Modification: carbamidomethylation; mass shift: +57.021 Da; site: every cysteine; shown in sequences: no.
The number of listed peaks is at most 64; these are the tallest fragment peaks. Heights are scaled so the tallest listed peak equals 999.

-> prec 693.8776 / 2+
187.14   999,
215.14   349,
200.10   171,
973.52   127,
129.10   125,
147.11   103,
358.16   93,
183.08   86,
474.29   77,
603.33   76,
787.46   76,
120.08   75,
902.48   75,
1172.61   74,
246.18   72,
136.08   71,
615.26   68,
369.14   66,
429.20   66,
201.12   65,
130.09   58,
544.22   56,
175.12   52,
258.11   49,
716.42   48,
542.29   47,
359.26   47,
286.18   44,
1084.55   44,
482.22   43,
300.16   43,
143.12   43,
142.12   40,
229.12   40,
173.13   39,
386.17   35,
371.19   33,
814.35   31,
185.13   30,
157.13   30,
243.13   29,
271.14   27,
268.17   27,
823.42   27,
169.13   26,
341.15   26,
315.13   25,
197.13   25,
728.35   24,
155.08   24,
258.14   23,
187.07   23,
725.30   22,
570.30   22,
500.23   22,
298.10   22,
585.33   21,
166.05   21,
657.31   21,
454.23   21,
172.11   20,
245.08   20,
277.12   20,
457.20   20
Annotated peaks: 129.10 [y1-H2O], 130.09 [y1-NH3], 147.11 [y1], 157.13 [internal IA-CO], 172.11 [internal AQ-CO], 185.13 [internal IA], 187.07 [internal AD], 187.14 [a2], 197.13 [b2-H2O], 200.10 [internal AQ], 201.12 [internal DI-CO], 215.14 [b2], 229.12 [internal DI], 243.13 [internal LE], 245.08 [internal ED], 246.18 [y2], 258.11 [internal ADA], 268.17 [b3-H2O], 271.14 [internal AQA], 286.18 [b3], 300.16 [internal DAL], 315.13 [internal QAD], 358.16 [internal LED], 359.26 [y3], 371.19 [internal ADAL], 386.17 [internal AQAD], 429.20 [internal DALE], 474.29 [y4], 542.29 [y10-H2O^2], 585.33 [y5-H2O], 603.33 [y5], 716.42 [y6], 787.46 [y7], 902.48 [y8], 973.52 [y9], 1084.55 [y10-NH3], 1172.61 [y11]
Candidates:
- TIAQADALEDIVK 99%
Mods: none
Molecular formula: C60H103N15O22
Monoisotopic mass: 1385.7402 Da
Precursor error: +0.3 ppm
Cleavages seen: 11 of 12
Source protein: Adenylate kinase (adk, Q73NP0)
Residues: 89-101
Neutral mass: 1385.741 Da

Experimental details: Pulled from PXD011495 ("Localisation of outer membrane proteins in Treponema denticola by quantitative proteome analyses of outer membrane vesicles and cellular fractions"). The biological source of the sample is Treponema denticola ATCC 35405. The sample: strain: ATCC 35405. The peptides result from digestion with trypsin. Acquisition instrument: Q Exactive.